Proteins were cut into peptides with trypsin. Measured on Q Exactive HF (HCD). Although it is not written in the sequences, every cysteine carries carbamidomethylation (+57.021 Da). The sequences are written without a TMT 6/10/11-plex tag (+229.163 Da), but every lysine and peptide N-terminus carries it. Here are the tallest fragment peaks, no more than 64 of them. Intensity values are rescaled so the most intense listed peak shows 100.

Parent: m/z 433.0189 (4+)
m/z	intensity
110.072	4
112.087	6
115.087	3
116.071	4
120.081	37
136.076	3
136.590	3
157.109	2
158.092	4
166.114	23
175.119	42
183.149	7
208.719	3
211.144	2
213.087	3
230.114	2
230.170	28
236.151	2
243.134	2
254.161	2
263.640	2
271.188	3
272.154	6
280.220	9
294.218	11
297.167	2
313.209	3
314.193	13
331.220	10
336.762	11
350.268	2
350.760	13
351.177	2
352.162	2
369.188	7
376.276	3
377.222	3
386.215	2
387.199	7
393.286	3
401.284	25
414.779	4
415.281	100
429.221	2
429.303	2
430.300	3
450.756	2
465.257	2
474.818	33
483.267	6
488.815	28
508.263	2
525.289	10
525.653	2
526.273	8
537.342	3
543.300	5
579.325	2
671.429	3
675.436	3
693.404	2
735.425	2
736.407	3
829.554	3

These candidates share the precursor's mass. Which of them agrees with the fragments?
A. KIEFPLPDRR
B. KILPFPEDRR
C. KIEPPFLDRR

Answer: A
For the b and y ions, the match counts are 13 for A, 5 for B and 8 for C.

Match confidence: confident
Ions assigned: y1 = 175.119; y2 = 331.220; y2^2 = 166.114; y4 = 543.300; y4^2 = 272.154; y6^2 = 377.222; y7^2 = 450.756; b1^2 = 294.218; b2^2 = 350.760; b3 = 829.554; b3^2 = 415.281; b4^2 = 488.815; b5^2 = 537.342; y1-H2O = 157.109; y1-NH3 = 158.092; y2-H2O = 313.209; y2-NH3 = 314.193; y3-NH3 = 429.221; y4-H2O = 525.289; y4-NH3 = 526.273; y4-NH3^2 = 263.640; y6-H2O = 735.425; y6-NH3 = 736.407; internal-PL-CO = 183.149; internal-PL = 211.144; internal-PD = 213.087; internal-IE = 243.134; internal-PDR = 369.188; internal-PLPDR = 579.325; imm R-NH3 = 112.087; imm F = 120.081; tag ion = 230.170